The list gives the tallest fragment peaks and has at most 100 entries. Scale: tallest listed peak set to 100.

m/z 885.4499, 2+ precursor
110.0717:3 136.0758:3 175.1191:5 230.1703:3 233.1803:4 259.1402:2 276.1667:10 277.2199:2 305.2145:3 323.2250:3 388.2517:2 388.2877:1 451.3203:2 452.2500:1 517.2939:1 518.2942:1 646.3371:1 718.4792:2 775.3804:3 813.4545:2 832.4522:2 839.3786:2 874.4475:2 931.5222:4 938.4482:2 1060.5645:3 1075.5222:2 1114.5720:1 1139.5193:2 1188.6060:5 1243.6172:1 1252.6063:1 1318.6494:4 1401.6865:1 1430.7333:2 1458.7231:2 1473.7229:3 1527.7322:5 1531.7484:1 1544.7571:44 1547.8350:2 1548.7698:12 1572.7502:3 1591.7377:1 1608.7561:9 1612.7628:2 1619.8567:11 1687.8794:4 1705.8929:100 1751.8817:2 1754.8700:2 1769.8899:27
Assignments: y_1 +R 175.1191; y_2 +T 276.1667; y_4 +LE 518.2942; y_7 +SNI 832.4522; y_8 +V 931.5222; y_9 +E 1060.5645; y_11 +EE 1318.6494; b_1 +[TMTpro]-M[Oxidation] 452.2500; b_4 +EEE 839.3786; b_5 +V 938.4482; b_7 +SN 1139.5193; b_8 +I 1252.6063; y_2-NH3 259.1402; b_2-CH4SO 517.2939; b_3-CH4SO 646.3371; b_4-CH4SO 775.3804; b_5-CH4SO 874.4475; b_7-CH4SO 1075.5222; b_8-CH4SO 1188.6060; b_10-CH4SO 1430.7333; parent 1769.8899; intact tag 305.2145
Plausible peptides:
1. [TMTpro]-M[Oxidation]EEEVSNILETR - probable, 90%
PTMs: a TMTpro tag on the N-terminus and oxidation on M1; Chemical formula: C67[13C]7H125N17[15N]2O28S; Error: +0.8 ppm; Cleavages seen: 8 of 11; Source protein: Versican core protein (LOC103057662, A0A9F5IU45); Location: 1851-1862; Neutral mass: 1768.885 Da; Order taken from the database: S6-N7, L9-E10

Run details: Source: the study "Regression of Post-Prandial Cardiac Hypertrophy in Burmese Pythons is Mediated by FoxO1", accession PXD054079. In terms of species, the sample is from Python bivittatus. Sample details: material: heart ventricle tissue; mixed: pooled feeding timepoints (TMT multiplex). Peptides were produced with trypsin as the protease. Measurements were performed with Q Exactive HF-X as the instrument. Note that fragments of known charge are reported as if singly charged.